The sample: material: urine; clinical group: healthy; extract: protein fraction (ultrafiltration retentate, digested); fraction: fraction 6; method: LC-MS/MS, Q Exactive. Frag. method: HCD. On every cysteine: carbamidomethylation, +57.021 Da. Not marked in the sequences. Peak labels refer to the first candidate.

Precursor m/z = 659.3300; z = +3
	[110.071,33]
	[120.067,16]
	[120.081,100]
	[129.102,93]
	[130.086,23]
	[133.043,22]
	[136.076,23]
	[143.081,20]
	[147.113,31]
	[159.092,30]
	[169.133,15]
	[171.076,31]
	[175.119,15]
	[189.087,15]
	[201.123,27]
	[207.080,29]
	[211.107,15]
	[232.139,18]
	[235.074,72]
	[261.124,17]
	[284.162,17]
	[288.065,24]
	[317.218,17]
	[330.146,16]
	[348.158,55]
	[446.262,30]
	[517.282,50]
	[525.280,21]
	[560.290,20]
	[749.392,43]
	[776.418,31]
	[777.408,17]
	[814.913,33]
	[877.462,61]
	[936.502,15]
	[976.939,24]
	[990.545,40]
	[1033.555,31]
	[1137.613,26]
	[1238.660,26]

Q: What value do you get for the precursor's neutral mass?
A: 1974.968 Da, i.e. (m/z − 1.00728) × 3.

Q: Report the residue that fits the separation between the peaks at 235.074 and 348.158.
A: Measured gap 113.084 versus residue mass 113.084: a match to leucine or isoleucine (L/I).

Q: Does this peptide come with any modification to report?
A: Yes. To report: oxidation on M1.

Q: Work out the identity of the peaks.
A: y_1+ 147.113; y_3+ 317.218; y_4+ 446.262; y_7+ 776.418; y_8+ 877.462; y_9+ 990.545; y_10+ 1137.613; y_11+ 1238.660; y_14++ 749.392; y_15++ 814.913; b_2+ 235.074; b_3+ 348.158; y_1-H2O+ 129.102; y_1-NH3+ 130.086; b_2-CH4SO+ 171.076; b_3-CH4SO+ 284.162; b_3-H2O+ 330.146; a_2+ 207.080; int ST 189.087; int SL 201.123; immonium F 120.081

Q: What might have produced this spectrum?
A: {"M(+15.99)SLMSTATFLTSKDEGLK": "99%"}